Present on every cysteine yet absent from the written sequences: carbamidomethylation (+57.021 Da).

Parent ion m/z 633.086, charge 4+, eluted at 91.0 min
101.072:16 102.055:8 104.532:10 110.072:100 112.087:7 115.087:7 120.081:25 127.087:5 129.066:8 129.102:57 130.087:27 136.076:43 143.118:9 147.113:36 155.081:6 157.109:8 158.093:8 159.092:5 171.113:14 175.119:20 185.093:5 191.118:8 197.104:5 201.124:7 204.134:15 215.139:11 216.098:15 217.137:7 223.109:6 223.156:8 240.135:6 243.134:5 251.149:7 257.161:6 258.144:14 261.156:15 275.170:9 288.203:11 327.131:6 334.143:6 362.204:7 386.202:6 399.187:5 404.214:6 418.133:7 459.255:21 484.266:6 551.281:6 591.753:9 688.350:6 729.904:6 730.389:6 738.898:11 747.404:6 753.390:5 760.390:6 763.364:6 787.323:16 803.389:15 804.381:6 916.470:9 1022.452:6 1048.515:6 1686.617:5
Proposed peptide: RPGARPELPSVATGSHIDTQPTGGK
P(correct): 90%
Elemental formula: C107H177N35O36
Intensity explained: 50%
Bond coverage: 8 of 24
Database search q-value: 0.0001
Protein: Amidase, hydantoinase/carbamoylase family (L490_1668, A0ABR4RC27)
Location: 71-95
Taxon: Bordetella bronchiseptica
Order not fixed by the main ion series: R1-S15, D18-Q20
Marked peaks: {"y1+": 147.113, "y2+": 204.134, "y3+": 261.156, "y4+": 362.204, "y5+": 459.255, "y8+": 803.389, "y9+": 916.470, "b15++": 738.898, "y1-H2O+": 129.102, "y1-NH3+": 130.087, "b15-NH3++": 730.389, "internal TGG": 216.098, "internal SVA-H2O": 240.135, "internal SVA": 258.144, "imm. Q": 101.072, "imm. E": 102.055, "imm. H": 110.072, "imm. R-NH3": 112.087}

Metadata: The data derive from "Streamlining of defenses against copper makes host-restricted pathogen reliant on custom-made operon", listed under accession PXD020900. The sample under study is from Bordetella bronchiseptica. Conditions of this sample: material: cells; medium: Stainer-Scholte medium. Peptides were produced with trypsin as the protease. Note that the instrument was Q Exactive.